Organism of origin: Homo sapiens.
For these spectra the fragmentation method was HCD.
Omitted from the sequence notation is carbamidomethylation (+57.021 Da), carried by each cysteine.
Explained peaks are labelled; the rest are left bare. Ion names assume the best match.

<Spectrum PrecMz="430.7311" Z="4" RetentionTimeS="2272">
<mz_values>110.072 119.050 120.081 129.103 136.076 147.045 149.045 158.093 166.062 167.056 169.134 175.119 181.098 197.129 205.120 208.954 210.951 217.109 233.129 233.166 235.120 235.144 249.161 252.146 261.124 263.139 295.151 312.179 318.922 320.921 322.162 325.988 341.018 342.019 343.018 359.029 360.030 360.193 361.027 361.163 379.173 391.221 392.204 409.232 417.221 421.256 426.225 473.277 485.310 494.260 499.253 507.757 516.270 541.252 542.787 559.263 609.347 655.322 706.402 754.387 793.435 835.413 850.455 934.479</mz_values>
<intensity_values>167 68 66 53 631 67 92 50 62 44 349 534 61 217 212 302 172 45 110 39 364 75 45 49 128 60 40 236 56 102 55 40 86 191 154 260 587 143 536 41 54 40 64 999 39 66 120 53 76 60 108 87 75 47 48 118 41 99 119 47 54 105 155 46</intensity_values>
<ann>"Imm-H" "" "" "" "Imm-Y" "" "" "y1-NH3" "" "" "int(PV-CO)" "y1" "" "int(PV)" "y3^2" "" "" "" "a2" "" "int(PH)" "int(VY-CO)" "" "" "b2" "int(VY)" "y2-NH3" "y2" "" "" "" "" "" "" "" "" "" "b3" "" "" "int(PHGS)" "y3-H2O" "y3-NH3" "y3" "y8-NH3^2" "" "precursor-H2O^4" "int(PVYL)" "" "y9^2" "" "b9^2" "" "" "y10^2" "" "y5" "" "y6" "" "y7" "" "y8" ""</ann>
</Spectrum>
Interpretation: YPVYLPHGSPTVPHR
How sure: 99%
Chemical formula: C81H118N22O20
Share of listed intensity explained: 56%
Bonds covered: 11 of 14
Species: Homo sapiens
Observed mass: 1718.895 Da
Order not shown by the fragments: Y1-P2, Y4-L5, T11-V12